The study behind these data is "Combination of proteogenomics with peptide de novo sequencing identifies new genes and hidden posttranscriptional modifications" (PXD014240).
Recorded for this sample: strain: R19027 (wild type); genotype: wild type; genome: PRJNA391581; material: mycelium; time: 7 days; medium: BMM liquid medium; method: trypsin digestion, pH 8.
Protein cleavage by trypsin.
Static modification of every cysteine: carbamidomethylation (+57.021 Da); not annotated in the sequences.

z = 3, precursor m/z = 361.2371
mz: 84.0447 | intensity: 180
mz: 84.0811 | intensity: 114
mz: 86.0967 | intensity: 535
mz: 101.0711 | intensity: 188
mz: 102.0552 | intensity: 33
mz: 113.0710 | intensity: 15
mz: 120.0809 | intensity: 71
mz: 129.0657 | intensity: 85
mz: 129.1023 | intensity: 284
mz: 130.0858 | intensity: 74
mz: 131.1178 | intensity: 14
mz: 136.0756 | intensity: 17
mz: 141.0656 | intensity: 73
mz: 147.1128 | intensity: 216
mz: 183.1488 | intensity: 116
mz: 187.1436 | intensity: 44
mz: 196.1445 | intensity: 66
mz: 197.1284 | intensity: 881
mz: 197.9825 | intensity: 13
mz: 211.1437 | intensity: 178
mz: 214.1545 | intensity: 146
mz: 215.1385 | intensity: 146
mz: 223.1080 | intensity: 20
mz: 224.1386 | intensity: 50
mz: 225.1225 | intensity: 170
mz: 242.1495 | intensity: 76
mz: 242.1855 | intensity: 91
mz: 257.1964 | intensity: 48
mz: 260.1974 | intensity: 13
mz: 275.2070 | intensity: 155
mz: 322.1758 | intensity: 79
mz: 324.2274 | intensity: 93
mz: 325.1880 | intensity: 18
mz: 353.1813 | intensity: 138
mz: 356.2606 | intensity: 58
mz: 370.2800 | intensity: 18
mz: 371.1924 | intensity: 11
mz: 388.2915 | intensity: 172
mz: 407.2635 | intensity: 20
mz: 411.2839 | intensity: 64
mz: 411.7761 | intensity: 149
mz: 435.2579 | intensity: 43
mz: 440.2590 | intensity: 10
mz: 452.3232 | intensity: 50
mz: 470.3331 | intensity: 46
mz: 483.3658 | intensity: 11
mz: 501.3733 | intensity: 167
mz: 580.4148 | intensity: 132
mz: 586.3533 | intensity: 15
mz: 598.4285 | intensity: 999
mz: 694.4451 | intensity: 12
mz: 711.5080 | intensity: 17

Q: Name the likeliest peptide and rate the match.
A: ELQLPLIKK
Posterior probability: 0.99

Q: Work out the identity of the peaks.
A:
84.0447 imm E-H2O
84.0811 imm K-NH3
86.0967 imm L/I
101.0711 imm Q
102.0552 a1
129.1023 y1-H2O
130.0858 y1-NH3
147.1128 y1
183.1488 LP-CO internal
211.1437 LP internal
214.1545 LQ-CO internal
215.1385 a2
225.1225 b2-H2O
242.1495 LQ internal
242.1855 IK internal
257.1964 y2-H2O
275.2070 y2
324.2274 LPL internal
353.1813 b3-H2O
356.2606 y6++
370.2800 y3-H2O
371.1924 b3
388.2915 y3
411.7761 y7-NH3++
452.3232 PLIK internal
483.3658 y4-H2O
501.3733 y4
598.4285 y5
711.5080 y6

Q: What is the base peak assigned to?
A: It is y5 at m/z 598.4285: the last 5 residues (PLIKK), charge 1+.

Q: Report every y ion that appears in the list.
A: y1, y2, y3, y4, y5 and y6.